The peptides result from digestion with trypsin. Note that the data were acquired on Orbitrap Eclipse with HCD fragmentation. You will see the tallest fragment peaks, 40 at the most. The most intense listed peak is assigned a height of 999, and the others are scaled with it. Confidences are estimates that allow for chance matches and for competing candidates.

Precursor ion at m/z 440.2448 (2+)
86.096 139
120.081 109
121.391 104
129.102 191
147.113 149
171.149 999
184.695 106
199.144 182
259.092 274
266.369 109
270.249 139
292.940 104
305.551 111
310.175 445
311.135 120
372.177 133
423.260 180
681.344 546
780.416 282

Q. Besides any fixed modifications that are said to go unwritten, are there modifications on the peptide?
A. Nope.

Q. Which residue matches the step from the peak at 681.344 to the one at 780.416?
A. The interval measures 99.072 and matches valine (V), residue mass 99.068.

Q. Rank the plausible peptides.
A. VVEEIYK
Estimated probability: 99%

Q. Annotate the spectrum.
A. 86.10 = imm. L/I, 129.10 = y1-H2O, 147.11 = y1, 171.15 = a2, 199.14 = b2, 259.09 = int EE, 310.18 = y2, 372.18 = int EEI, 423.26 = y3, 681.34 = y5, 780.42 = y6

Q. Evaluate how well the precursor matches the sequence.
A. Taking 440.2447 as the calculated m/z, the error equals +0.1 ppm.

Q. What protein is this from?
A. Glutamate--glyoxylate aminotransferase 1 (GGAT1, Q9LR30), residues 313 to 319 (other genes whose proteins hold it: 2).